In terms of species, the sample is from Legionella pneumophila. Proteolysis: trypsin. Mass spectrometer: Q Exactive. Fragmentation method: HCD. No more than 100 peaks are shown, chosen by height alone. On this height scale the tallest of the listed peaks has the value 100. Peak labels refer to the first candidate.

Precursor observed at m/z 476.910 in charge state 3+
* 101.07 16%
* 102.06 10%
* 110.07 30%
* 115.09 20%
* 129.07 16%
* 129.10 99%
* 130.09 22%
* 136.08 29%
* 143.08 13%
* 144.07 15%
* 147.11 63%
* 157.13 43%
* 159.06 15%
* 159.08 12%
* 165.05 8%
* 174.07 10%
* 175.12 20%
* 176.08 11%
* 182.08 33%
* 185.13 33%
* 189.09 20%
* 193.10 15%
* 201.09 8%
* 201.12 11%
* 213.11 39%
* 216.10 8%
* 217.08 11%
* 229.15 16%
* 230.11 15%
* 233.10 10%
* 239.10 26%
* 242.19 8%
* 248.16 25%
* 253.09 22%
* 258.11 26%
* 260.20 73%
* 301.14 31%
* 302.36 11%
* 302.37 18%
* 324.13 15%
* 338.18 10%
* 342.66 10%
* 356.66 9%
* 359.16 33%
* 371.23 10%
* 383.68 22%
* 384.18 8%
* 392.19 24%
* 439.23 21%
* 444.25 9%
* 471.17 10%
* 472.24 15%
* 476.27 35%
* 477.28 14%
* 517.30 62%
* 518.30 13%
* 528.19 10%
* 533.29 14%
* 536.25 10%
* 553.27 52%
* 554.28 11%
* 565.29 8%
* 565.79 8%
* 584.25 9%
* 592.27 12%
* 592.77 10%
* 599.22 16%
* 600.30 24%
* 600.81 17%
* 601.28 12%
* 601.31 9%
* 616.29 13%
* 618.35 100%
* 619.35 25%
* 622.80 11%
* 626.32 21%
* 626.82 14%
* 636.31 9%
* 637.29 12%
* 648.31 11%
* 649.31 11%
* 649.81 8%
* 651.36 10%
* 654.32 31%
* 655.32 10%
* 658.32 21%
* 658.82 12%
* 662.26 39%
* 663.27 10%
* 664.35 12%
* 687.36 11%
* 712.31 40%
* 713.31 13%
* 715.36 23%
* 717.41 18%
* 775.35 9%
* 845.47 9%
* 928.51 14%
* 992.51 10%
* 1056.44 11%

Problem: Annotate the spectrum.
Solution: 147.11 y1, 260.20 y2, 517.30 y5, 618.35 y6, 717.41 y7, 845.47 y8, 992.51 y9, 565.29 y10(2+), 622.80 y11(2+), 658.32 y12(2+), 185.13 b2, 584.25 b5, 712.31 b6, 356.66 b6(2+), 129.10 y1-H2O, 130.09 y1-NH3, 242.19 y2-H2O, 371.23 y3-H2O, 928.51 y9-CH4SO, 533.29 y10-CH4SO(2+), 626.32 y12-CH4SO(2+), 648.31 b6-CH4SO, 157.13 a2, 230.11 int. TGA, 258.11 int. GAE, 324.13 int. ADH, 359.16 int. TGAE, 471.17 int. ADHM(+15.99), 528.19 int. DHM(+15.99)Q, 101.07 imm(Q), 102.06 imm(E), 110.07 imm(H), 518.30 y5 iso1, 565.79 y10(2+) iso1, 619.35 y6 iso1, 626.82 y12-CH4SO(2+) iso1, 658.82 y12(2+) iso1, 713.31 b6 iso1

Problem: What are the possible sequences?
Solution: LADHM(+15.99)QVTGAEIK (very high)

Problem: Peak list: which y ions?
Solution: y1, y2, y5, y6, y7, y8, y9, y10, y11 and y12.

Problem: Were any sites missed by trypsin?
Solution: The peptide contains none.